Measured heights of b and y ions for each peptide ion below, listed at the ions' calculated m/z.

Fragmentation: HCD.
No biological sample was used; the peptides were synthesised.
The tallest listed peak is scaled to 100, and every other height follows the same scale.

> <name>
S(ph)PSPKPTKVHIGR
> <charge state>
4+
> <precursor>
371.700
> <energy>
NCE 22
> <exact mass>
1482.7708
ProductMz & relative abundance & ion \\
173.116 & 3 & y3++ \\
175.119 & 5 & y1+ \\
232.140 & 12 & y2+ \\
241.645 & 5 & y4++ \\
265.058 & 2 & b2+ \\
291.180 & 4 & y5++ \\
303.187 & 72 & y8+++ \\
345.224 & 16 & y3+ \\
355.227 & 7 & y6++ \\
378.237 & 13 & y10+++ \\
405.751 & 17 & y7++ \\
407.247 & 29 & y11+++ \\
418.220 & 4 & b11+++ \\
439.598 & 46 & y12+++ \\
454.277 & 100 & y8++ \\
482.283 & 7 & y4+ \\
518.325 & 2 & y9++ \\
566.851 & 8 & y10++ \\
581.352 & 3 & y5+ \\
709.447 & 3 & y6+ \\
$$$$

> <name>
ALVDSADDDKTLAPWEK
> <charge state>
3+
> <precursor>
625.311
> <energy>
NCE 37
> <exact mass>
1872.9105
ProductMz & relative abundance & ion \\
147.113 & 22 & y1+ \\
185.128 & 73 & b2+ \\
276.155 & 24 & y2+ \\
284.197 & 2 & b3+ \\
462.235 & 17 & y3+ \\
486.779 & 2 & y8++ \\
544.293 & 2 & y9++ \\
559.287 & 100 & y4+ \\
601.806 & 3 & y10++ \\
630.325 & 27 & y5+ \\
659.320 & 4 & y11++ \\
694.838 & 4 & y12++ \\
738.354 & 14 & y13++ \\
743.409 & 13 & y6+ \\
787.347 & 4 & b8+ \\
795.868 & 14 & y14++ \\
844.456 & 18 & y7+ \\
972.551 & 7 & y8+ \\
1087.578 & 5 & y9+ \\
1131.516 & 7 & b11+ \\
1202.605 & 4 & y10+ \\
1317.632 & 6 & y11+ \\
1388.669 & 2 & y12+ \\
1475.701 & 2 & y13+ \\
$$$$

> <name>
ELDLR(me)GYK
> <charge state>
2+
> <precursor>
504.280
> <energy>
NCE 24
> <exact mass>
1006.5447
ProductMz & relative abundance & ion \\
147.113 & 36 & y1+ \\
243.134 & 21 & b2+ \\
310.176 & 8 & y2+ \\
325.703 & 46 & y5++ \\
358.161 & 12 & b3+ \\
367.198 & 11 & y3+ \\
383.216 & 30 & y6++ \\
439.758 & 69 & y7++ \\
537.314 & 11 & y4+ \\
641.362 & 7 & b5+ \\
650.398 & 45 & y5+ \\
698.383 & 6 & b6+ \\
765.425 & 100 & y6+ \\
861.446 & 48 & b7+ \\
878.509 & 5 & y7+ \\
$$$$

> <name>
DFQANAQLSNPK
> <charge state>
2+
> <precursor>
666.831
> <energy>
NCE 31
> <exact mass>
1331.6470
ProductMz & relative abundance & ion \\
147.113 & 39 & y1+ \\
244.166 & 56 & y2+ \\
263.103 & 37 & b2+ \\
358.208 & 22 & y3+ \\
391.161 & 41 & b3+ \\
445.241 & 39 & y4+ \\
462.198 & 20 & b4+ \\
535.783 & 7 & y10++ \\
558.325 & 32 & y5+ \\
576.241 & 5 & b5+ \\
609.317 & 12 & y11++ \\
647.278 & 12 & b6+ \\
686.383 & 39 & y6+ \\
757.420 & 46 & y7+ \\
871.463 & 85 & y8+ \\
942.500 & 100 & y9+ \\
975.453 & 10 & b9+ \\
1070.559 & 22 & y10+ \\
$$$$

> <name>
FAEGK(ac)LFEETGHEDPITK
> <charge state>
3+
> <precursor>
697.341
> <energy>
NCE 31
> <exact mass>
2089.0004
ProductMz & relative abundance & ion \\
147.113 & 26 & y1+ \\
219.113 & 86 & b2+ \\
248.160 & 45 & y2+ \\
348.155 & 12 & b3+ \\
448.727 & 4 & y8++ \\
458.297 & 100 & y4+ \\
499.251 & 13 & y9++ \\
563.772 & 12 & y10++ \\
573.324 & 7 & y5+ \\
575.282 & 4 & b5+ \\
628.294 & 15 & y11++ \\
688.366 & 6 & b6+ \\
701.828 & 72 & y12++ \\
758.370 & 63 & y13++ \\
839.426 & 14 & y7+ \\
843.423 & 16 & y14++ \\
871.933 & 56 & y15++ \\
896.447 & 17 & y8+ \\
936.455 & 44 & y16++ \\
971.973 & 26 & y17++ \\
972.455 & 12 & b17++ \\
997.495 & 30 & y9+ \\
1126.537 & 25 & y10+ \\
1255.580 & 29 & y11+ \\
1402.649 & 36 & y12+ \\
1515.733 & 14 & y13+ \\
$$$$

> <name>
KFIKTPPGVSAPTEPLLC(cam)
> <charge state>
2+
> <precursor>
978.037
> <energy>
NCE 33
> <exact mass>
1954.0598
ProductMz & relative abundance & ion \\
179.048 & 69 & y1+ \\
276.171 & 6 & b2+ \\
292.133 & 91 & y2+ \\
389.255 & 19 & b3+ \\
405.217 & 6 & y3+ \\
502.269 & 100 & y4+ \\
517.350 & 14 & b4+ \\
528.316 & 2 & b10++ \\
563.835 & 9 & b11++ \\
612.361 & 2 & b12++ \\
618.397 & 26 & b5+ \\
631.312 & 4 & y5+ \\
662.885 & 4 & b13++ \\
715.450 & 5 & b6+ \\
727.406 & 21 & b14++ \\
775.932 & 17 & b15++ \\
829.412 & 17 & y7+ \\
832.475 & 19 & b16++ \\
869.524 & 2 & b8+ \\
889.017 & 12 & b17++ \\
900.450 & 3 & y8+ \\
968.593 & 11 & b9+ \\
1055.625 & 7 & b10+ \\
1126.662 & 33 & b11+ \\
1223.715 & 2 & b12+ \\
1240.624 & 2 & y12+ \\
1324.762 & 3 & b13+ \\
1337.677 & 10 & y13+ \\
1453.805 & 16 & b14+ \\
$$$$

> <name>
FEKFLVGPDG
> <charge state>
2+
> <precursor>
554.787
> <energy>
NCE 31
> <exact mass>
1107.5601
ProductMz & relative abundance & ion \\
191.066 & 6 & y2+ \\
277.118 & 22 & b2+ \\
288.119 & 90 & y3+ \\
333.186 & 3 & b5++ \\
345.140 & 100 & y4+ \\
405.213 & 10 & b3+ \\
444.209 & 20 & y5+ \\
552.282 & 25 & b4+ \\
557.293 & 5 & y6+ \\
665.366 & 29 & b5+ \\
704.361 & 4 & y7+ \\
764.434 & 36 & b6+ \\
821.456 & 31 & b7+ \\
832.456 & 42 & y8+ \\
961.499 & 10 & y9+ \\
$$$$